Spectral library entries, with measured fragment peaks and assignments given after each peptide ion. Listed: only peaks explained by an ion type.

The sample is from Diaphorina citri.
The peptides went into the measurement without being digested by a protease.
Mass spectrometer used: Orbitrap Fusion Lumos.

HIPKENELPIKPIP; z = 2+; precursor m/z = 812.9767
* pk 102.055 45 <imm(E)>
* pk 110.071 247 <imm(H)>
* pk 116.070 75 <y1>
* pk 211.144 343 <y2-18>
* pk 223.155 1000 <a2>
* pk 226.154 91 <internal PK>
* pk 251.150 601 <b2>
* pk 326.207 78 <y3>
* pk 339.238 209 <internal IPK>
* pk 454.301 43 <y4>
* pk 486.217 26 <internal ENEL>
* pk 529.783 26 <b9(2+)>
* pk 549.375 96 <internal PIKPI>
* pk 598.284 61 <internal PKENE>
* pk 664.443 63 <y6>
* pk 687.902 25 <y12(2+)>
* pk 711.366 370 <internal PKENEL>
* pk 848.427 36 <b7>
* pk 961.509 93 <b8>
* pk 1171.651 37 <b10>
* pk 1259.738 117 <y11-18>
* pk 1299.744 38 <b11>
* pk 1374.797 160 <y12>
P(correct): 99%

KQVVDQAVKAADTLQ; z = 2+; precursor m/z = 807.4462
* pk 101.071 188 <imm(Q)>
* pk 130.050 343 <y1-17>
* pk 147.076 1000 <y1>
* pk 228.134 230 <internal QV>
* pk 239.149 334 <b2-18>
* pk 240.133 466 <b2-17>
* pk 257.161 198 <b2>
* pk 260.160 429 <y2>
* pk 315.129 168 <internal DQA>
* pk 338.216 163 <b3-18>
* pk 356.230 505 <b3>
* pk 455.298 284 <b4>
* pk 570.325 459 <b5>
* pk 627.346 174 <b12(2+)>
* pk 725.407 171 <b14-18(2+)>
* pk 734.414 194 <b14(2+)>
* pk 734.912 233 <b14(2+)+i>
* pk 746.407 428 <y7>
* pk 769.424 390 <b7>
* pk 798.938 197 <prec-17(2+)>
* pk 845.479 187 <y8>
* pk 868.487 736 <b8>
* pk 916.511 159 <y9>
* pk 996.588 200 <b9>
* pk 1138.659 191 <b11>
* pk 1159.587 387 <y11>
* pk 1253.674 182 <b12>
* pk 1258.657 295 <y12>
* pk 1357.735 265 <y13>
P(correct): 99%

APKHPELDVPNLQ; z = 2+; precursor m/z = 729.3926
* pk 101.071 174 <imm(Q)>
* pk 102.055 172 <imm(E)>
* pk 110.071 738 <imm(H)>
* pk 130.050 490 <y1-17>
* pk 141.102 167 <a2>
* pk 147.076 1000 <y1>
* pk 169.097 177 <b2>
* pk 260.160 595 <y2>
* pk 280.165 246 <b3-17>
* pk 297.191 202 <b3>
* pk 325.187 698 <internal PNL>
* pk 416.239 478 <b4-18>
* pk 434.249 165 <b4>
* pk 444.730 190 <b8(2+)>
* pk 454.228 280 <y4-17>
* pk 455.216 261 <internal PELD>
* pk 471.254 750 <y4>
* pk 494.262 242 <b9(2+)>
* pk 554.279 199 <internal PELDV>
* pk 888.460 314 <b8>
* pk 959.532 287 <a9>
* pk 969.510 253 <b9-18>
* pk 987.527 722 <b9>
* pk 1198.616 274 <b11>
P(correct): 99%

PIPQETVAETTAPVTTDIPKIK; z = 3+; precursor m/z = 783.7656
* pk 102.055 60 <imm(E)>
* pk 129.102 133 <y1-18>
* pk 147.113 48 <y1>
* pk 169.097 52 <internal AP>
* pk 169.133 196 <internal PV-28>
* pk 183.149 529 <a2>
* pk 197.128 148 <internal PV>
* pk 201.087 86 <internal AE>
* pk 211.144 222 <b2>
* pk 226.118 133 <internal PQ>
* pk 226.155 122 <internal PK>
* pk 260.196 50 <y2>
* pk 298.175 79 <internal PVT>
* pk 339.239 57 <internal IPK>
* pk 355.160 198 <internal PQE>
* pk 456.208 111 <internal PQET>
* pk 485.344 520 <y4>
* pk 514.249 119 <internal PVTTD>
* pk 547.335 71 <y10-18(2+)>
* pk 555.276 151 <internal PQETV>
* pk 556.341 472 <y10(2+)>
* pk 565.295 50 <b5>
* pk 591.858 85 <y11(2+)>
* pk 598.427 201 <y5>
* pk 626.312 118 <internal PQETVA>
* pk 627.330 93 <internal PVTTDI>
* pk 666.347 74 <b6>
* pk 713.455 100 <y6>
* pk 747.405 57 <b7-18>
* pk 765.414 126 <b7>
* pk 814.504 152 <y7>
* pk 836.451 128 <b8>
* pk 915.550 474 <y8>
* pk 1014.623 121 <y9>
* pk 1048.532 61 <b10-18>
* pk 1070.079 146 <y20(2+)>
* pk 1111.672 1000 <y10>
* pk 1182.707 121 <y11>
* pk 1220.622 45 <b12-18>
* pk 1283.754 51 <y12>
* pk 1384.797 45 <y13>
P(correct): 99%

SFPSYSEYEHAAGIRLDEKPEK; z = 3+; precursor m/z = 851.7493
* pk 110.071 63 <imm(H)>
* pk 120.081 101 <imm(F)>
* pk 129.102 149 <y1-18>
* pk 136.076 170 <imm(Y)>
* pk 147.113 86 <y1>
* pk 157.097 178 <internal PS-28>
* pk 167.081 105 <internal PS-18>
* pk 185.092 282 <internal PS>
* pk 207.112 1000 <a2>
* pk 227.102 108 <internal PE>
* pk 235.107 142 <b2>
* pk 330.144 149 <internal PSY-18>
* pk 348.155 76 <internal PSY>
* pk 355.198 63 <y3-18>
* pk 373.208 557 <y3>
* pk 435.185 60 <internal PSYS>
* pk 501.304 125 <y4>
* pk 514.264 63 <internal RLDE>
* pk 564.231 64 <internal PSYSE>
* pk 630.344 175 <y5>
* pk 663.873 77 <y12(2+)>
* pk 732.404 181 <y13(2+)>
* pk 773.713 717 <y20(3+)>
* pk 796.923 131 <y14(2+)>
* pk 878.456 237 <y15(2+)>
* pk 934.471 55 <y16-17(2+)>
* pk 942.976 166 <y16(2+)>
* pk 977.484 66 <y17-18(2+)>
* pk 986.493 424 <y17(2+)>
* pk 1059.525 69 <y18-17(2+)>
* pk 1068.022 295 <y18(2+)>
* pk 1102.538 56 <y19-18(2+)>
* pk 1103.034 85 <y19-17(2+)>
* pk 1111.543 390 <y19(2+)>
* pk 1151.073 59 <y20-18(2+)>
* pk 1151.564 96 <y20-17(2+)>
* pk 1160.072 459 <y20(2+)>
* pk 1184.658 62 <y10>
* pk 1255.688 91 <y11>
* pk 1326.734 77 <y12>
* pk 1463.802 59 <y13>
P(correct): 99%